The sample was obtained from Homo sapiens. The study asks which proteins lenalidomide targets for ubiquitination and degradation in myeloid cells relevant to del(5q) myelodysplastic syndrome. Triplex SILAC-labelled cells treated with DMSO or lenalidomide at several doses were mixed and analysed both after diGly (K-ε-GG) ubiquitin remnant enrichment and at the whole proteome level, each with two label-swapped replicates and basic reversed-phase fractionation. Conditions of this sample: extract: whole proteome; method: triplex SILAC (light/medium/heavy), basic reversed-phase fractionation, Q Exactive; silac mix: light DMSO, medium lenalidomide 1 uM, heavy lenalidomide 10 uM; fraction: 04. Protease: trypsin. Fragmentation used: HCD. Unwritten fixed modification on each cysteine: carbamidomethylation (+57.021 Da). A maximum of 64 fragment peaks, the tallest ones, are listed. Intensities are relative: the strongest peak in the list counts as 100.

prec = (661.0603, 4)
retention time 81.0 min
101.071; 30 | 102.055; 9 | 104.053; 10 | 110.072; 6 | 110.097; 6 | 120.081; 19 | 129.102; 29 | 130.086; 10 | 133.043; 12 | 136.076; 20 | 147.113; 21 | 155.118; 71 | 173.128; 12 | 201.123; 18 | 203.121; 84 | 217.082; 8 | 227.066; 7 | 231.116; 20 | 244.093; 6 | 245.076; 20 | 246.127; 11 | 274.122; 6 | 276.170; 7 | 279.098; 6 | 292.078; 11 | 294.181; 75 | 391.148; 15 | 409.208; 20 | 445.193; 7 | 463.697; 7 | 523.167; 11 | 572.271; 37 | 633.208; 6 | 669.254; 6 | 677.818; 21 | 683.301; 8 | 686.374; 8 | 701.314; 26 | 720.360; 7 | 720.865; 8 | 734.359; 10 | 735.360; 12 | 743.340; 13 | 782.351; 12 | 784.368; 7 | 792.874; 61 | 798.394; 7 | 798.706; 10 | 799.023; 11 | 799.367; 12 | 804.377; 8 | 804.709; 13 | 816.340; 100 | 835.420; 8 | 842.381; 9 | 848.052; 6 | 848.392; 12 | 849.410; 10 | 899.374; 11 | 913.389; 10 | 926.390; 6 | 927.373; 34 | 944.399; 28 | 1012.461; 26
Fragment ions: 101.07 (immonium Q); 102.06 (immonium E); 104.05 (immonium M); 110.07 (immonium H); 120.08 (immonium F); 129.10 (y1-H2O); 130.09 (y1-NH3); 133.04 (immonium C(cam)); 136.08 (immonium Y); 147.11 (y1); 173.13 (int SL-CO); 201.12 (int SL); 203.12 (a2); 217.08 (int ED-CO); 227.07 (int ED-H2O); 231.12 (b2); 244.09 (int QD); 245.08 (int ED); 246.13 (int CI-CO); 274.12 (int CI); 276.17 (y2-H2O); 279.10 (int YD); 292.08 (int MC); 294.18 (y2); 391.15 (b3); 409.21 (y3); 445.19 (int SLED); 463.70 (y7-H2O 2+); 523.17 (int DEYD); 572.27 (y4); 683.30 (y5-H2O); 701.31 (y5); 735.36 (b12 2+); 792.87 (b13 2+); 804.38 (y19 3+); 804.71 (y19 3+ isotope); 816.34 (y6); 848.05 (y20 3+); 848.39 (y20 3+ isotope); 849.41 (b14 2+); 899.37 (b7); 926.39 (y7-H2O); 927.37 (y7-NH3); 944.40 (y7); 1012.46 (b8)
Sequence: VMCIEHEIKSLEDLQDEYDFK
Match confidence: very strong, 99%
PTMs: only the fixed ones
Elemental formula: C115H177N27O40S2
Calculated mass: 2640.2088 Da
Precursor error: +1.3 ppm
Share of listed intensity explained: 79%
Backbone bonds with an ion: 14 of 20
Protein: Signal transducer and activator of transcription 1-alpha/beta (STAT1, P42224)
Protein positions: 153-173
Taxon: Homo sapiens
Precursor neutral mass: 2640.212 Da
Residues whose order the peaks leave open: I4-E7, K9-E12